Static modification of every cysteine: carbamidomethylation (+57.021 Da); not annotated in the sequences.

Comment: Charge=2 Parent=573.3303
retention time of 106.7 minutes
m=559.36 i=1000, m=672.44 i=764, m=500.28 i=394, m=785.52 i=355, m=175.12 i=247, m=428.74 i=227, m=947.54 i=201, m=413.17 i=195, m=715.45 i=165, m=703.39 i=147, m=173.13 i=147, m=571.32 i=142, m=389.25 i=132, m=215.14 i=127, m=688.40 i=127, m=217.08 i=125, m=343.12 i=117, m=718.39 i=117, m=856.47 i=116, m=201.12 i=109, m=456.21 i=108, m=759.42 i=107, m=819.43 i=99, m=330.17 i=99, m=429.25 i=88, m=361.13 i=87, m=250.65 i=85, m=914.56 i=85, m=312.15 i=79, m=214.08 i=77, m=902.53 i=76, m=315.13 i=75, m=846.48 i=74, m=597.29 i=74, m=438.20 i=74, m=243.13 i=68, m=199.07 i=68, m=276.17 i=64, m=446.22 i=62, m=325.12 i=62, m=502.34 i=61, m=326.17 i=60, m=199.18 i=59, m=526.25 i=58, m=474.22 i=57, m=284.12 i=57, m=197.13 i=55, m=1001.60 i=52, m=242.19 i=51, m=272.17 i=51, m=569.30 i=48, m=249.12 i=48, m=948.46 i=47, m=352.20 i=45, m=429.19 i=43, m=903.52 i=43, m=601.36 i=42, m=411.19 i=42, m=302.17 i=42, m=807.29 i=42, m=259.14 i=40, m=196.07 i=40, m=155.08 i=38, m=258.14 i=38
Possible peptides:
1. GSSELIGIITR, 0.99
Modified residues: none
Precursor mass error: +0.7 ppm
Explained intensity: 51%
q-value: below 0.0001
Residues whose order the peaks leave open: G1-S2
Peak assignments:
y5+ 559.36
y6+ 672.44
y7+ 785.52
y1+ 175.12
y3+ 389.25
int. IT 215.14
int. SE 217.08
b4-H2O+ 343.12
b5-H2O+ 456.21
int. SEL 330.17
b4+ 361.13
y8+ 914.56
int. SEL-H2O 312.15
b3-H2O+ 214.08
int. EL 243.13
int. SE-H2O 199.07
y2+ 276.17
a5+ 446.22
y4+ 502.34
b5+ 474.22
int. IT-H2O 197.13
y9+ 1001.60
b6-H2O+ 569.30
y2-NH3+ 259.14
Likely also present: TVTMGVISALR, 2+, precursor 574.33. Ions: b2+ 201.12, b3+ 302.17, y7+ 715.45, y8+ 846.48, y9+ 947.54

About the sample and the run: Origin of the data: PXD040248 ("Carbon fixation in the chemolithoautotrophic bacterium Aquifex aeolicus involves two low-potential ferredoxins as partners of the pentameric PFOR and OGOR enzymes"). In terms of species, the sample is from Aquifex aeolicus. Protein digestion was performed with trypsin. Acquired on Q Exactive with HCD.